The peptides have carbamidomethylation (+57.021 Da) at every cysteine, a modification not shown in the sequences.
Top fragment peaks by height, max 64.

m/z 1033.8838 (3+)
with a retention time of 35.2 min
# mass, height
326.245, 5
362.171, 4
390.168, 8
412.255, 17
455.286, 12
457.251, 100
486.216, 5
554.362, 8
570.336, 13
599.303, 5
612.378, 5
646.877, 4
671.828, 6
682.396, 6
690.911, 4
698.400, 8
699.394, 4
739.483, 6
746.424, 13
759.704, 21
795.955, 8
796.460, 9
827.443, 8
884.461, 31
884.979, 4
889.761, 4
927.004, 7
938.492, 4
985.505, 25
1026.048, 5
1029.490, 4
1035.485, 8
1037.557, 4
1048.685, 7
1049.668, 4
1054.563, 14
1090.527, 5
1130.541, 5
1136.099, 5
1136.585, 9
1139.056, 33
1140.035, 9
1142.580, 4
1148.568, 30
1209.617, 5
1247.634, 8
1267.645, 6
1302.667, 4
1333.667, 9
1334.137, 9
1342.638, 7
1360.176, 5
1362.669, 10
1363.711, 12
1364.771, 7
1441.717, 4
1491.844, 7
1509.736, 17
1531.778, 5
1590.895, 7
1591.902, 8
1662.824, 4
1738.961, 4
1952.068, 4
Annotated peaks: 457.251 y4, 570.336 y5 +I, 698.400 y6 +Q, 827.443 y7 +E, 884.461 y8 +G, 985.505 y9 +T, 1148.568 y10 +Y, 1247.634 y11 +V, 1362.669 y12 +D, 1509.736 y13 +F, 326.245 b3 +VIL, 455.286 b4 +E, 554.362 b5 +V, 739.483 b7 +GK, 1048.685 b10 +PLV, 646.877 b12++ +ED, 682.396 b13++ +A, 1491.844 b14 +Q, 746.424 b14++, 1590.895 b15 +V, 795.955 b15++, 927.004 b17++ +FD, 1952.068 b18 +V, 362.171 internal-VFD, 796.460 b15++ isotope, 1591.902 b15 isotope
Sequence: VILEVGKPLVEDAQVFDVYTGEQIPQGR
Probability: 99%
Monoisotopic mass: 3098.6288 Da | Backbone bonds with an ion: 18 of 27 | Protein: Phenylalanine--tRNA ligase beta subunit (pheT, Q1D6D9) | Order not shown by the fragments: V1-L3, G6-K7, P8-V10, E11-D12, P25-R28

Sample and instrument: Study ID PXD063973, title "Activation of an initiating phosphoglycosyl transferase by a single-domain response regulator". Derived from Myxococcus xanthus DK 1622. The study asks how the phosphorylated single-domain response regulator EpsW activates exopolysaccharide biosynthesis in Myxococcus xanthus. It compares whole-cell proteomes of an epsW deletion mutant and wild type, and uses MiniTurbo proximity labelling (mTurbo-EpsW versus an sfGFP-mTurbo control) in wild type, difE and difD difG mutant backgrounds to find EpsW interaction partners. Recorded for this sample: strain: DK1622 background; material: cells. The proteins had been digested by trypsin. The instrument was Orbitrap Exploris 480, and the fragmentation method was HCD.